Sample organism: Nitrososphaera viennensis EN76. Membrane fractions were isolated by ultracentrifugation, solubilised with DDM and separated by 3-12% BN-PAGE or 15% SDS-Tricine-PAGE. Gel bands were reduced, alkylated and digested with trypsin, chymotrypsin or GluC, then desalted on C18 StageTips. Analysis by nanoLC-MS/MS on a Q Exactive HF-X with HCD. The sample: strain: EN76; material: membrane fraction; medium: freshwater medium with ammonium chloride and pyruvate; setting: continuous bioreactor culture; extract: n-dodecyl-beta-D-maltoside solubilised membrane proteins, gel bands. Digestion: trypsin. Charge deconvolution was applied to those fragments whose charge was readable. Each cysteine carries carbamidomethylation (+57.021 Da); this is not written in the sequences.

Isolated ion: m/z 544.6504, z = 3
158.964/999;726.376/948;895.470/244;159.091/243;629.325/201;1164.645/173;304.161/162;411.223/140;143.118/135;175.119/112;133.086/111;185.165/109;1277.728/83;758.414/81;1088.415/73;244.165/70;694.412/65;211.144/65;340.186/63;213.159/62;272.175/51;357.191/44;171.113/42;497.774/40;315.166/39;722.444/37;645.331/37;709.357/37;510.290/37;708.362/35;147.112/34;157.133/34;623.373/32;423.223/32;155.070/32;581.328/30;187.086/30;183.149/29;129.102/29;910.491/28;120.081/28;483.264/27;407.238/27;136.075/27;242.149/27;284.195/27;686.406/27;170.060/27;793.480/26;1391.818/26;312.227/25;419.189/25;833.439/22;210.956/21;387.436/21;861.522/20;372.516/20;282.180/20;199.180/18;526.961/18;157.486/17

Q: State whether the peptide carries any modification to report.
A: Nope.

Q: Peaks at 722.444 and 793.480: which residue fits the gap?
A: It works out to 71.036, which fits alanine (A) (residue mass 71.037).

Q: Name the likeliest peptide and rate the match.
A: VIVAPLEAIPPIDER, 99%

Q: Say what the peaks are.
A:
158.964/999 ?;726.376/948 y6;895.470/244 ?;159.091/243 ?;629.325/201 y5;1164.645/173 ?;304.161/162 y2;411.223/140 internal APLE;143.118/135 ?;175.119/112 y1;133.086/111 ?;185.165/109 a2;1277.728/83 ?;758.414/81 ?;1088.415/73 ?;244.165/70 ?;694.412/65 ?;211.144/65 ?;340.186/63 internal PLE;213.159/62 b2;272.175/51 ?;357.191/44 ?;171.113/42 ?;497.774/40 ?;315.166/39 y5^2;722.444/37 b7;645.331/37 ?;709.357/37 y6-NH3;510.290/37 ?;708.362/35 y6-H2O;147.112/34 ?;157.133/34 ?;623.373/32 ?;423.223/32 internal PPID;155.070/32 ?;581.328/30 ?;187.086/30 ?;183.149/29 ?;129.102/29 ?;910.491/28 y8;120.081/28 ?;483.264/27 ?;407.238/27 ?;136.075/27 ?;242.149/27 ?;284.195/27 internal IVA;686.406/27 ?;170.060/27 ?;793.480/26 b8;1391.818/26 ?;312.227/25 b3;419.189/25 y3;833.439/22 ?;210.956/21 ?;387.436/21 ?;861.522/20 ?;372.516/20 ?;282.180/20 internal APL;199.180/18 ?;526.961/18 ?;157.486/17 ?

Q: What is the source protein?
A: AAA family ATPase, CDC48 subfamily protein (cdc48-6, A0A060HU21), residues 97 to 111.

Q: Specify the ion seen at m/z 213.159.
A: Ion b2 is the peak at m/z 213.159: the first 2 residues (VI), charge 1+.